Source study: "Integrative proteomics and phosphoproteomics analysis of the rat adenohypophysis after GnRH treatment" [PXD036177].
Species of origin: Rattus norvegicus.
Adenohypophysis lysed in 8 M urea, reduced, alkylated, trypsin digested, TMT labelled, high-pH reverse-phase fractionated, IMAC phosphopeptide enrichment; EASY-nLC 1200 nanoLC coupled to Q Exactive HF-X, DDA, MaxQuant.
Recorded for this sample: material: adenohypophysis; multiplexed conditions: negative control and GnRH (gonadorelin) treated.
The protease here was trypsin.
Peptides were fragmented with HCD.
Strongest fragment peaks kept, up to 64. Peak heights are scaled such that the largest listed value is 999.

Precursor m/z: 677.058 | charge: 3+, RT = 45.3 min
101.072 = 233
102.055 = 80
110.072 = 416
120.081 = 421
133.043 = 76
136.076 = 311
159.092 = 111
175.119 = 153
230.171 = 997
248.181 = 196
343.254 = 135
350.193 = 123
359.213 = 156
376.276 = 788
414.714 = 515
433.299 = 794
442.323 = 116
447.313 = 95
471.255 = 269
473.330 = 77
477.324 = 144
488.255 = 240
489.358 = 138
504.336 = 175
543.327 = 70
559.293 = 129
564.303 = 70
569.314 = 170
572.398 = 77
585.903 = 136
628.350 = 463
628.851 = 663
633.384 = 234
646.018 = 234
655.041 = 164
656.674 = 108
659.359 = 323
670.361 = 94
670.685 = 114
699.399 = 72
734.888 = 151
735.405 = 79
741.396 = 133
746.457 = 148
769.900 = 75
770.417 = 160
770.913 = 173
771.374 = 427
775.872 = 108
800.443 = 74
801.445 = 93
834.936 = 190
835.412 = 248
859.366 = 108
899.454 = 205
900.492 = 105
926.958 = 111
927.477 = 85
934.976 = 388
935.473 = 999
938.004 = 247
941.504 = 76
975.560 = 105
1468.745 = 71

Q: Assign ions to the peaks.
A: 376.276 (y1), 504.336 (y2), 633.384 (y3), 746.457 (y4), 975.560 (y6), 350.193 (b4++), 414.714 (b5++), 941.504 (b6), 471.255 (b6++), 569.314 (b8-H2O++), 101.072 (Imm-Q), 102.055 (Imm-E), 110.072 (Imm-H), 120.081 (Imm-F), 230.171 (cleaved tag)

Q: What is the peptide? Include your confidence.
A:
- [TMT6plex]-AFHNELLTQLEQK[TMT6plex] 99%

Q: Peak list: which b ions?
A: b4, b5 and b6.

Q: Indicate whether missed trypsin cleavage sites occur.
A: It has none.

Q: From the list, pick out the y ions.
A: y1, y2, y3, y4 and y6.

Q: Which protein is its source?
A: BAR/IMD domain-containing adapter protein 2 (Baiap2, Q6GMN2), residues 96 to 108.